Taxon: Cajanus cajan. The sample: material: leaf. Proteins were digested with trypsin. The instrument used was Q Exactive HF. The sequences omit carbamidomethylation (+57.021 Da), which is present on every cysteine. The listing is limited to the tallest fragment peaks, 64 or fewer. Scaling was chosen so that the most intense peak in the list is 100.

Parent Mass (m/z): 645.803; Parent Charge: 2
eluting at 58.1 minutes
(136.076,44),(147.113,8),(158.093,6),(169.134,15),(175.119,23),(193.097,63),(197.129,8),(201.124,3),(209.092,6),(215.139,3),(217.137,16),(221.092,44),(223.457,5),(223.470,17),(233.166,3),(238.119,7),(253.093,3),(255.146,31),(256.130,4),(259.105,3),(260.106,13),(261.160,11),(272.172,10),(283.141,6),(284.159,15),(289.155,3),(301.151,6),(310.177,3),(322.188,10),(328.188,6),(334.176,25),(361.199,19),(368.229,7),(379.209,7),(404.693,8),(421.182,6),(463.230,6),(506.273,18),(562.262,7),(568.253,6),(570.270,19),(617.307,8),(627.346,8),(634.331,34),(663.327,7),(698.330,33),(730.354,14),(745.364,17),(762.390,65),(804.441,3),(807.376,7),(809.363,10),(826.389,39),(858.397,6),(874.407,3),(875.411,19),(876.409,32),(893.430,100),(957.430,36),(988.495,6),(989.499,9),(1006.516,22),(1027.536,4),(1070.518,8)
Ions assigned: {"y1 +R": 175.119, "y2 +F": 322.188, "y4 +TM[Oxidation]": 570.270, "y5 +Q": 698.330, "y6 +Q": 826.389, "y7 +M": 957.430, "y8 +I": 1070.518, "b2 +GY": 221.092, "b3 +I": 334.176, "y1-NH3": 158.093, "y4-CH4SO": 506.273, "y5-CH4SO": 634.331, "y6-CH4SO": 762.390, "y6-NH3": 809.363, "y6-H2O^2+": 404.693, "y7-CH4SO": 893.430, "y8-CH4SO": 1006.516, "a2": 193.097, "immonium Y": 136.076}
Top candidate: GYIMQQTM[Oxidation]FR (confidence 99%)
PTMs: oxidation on M8 | Explained intensity: 60% | Bonds covered: 7 of 9 | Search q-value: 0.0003 | From protein: Lactoylglutathione lyase (KK1_022209, A0A151TNH1) | Residues: 76-85 | Organism: Cajanus cajan | Measured neutral mass: 1289.591 Da | Residues the ladder does not order: G1-Y2, T7-M8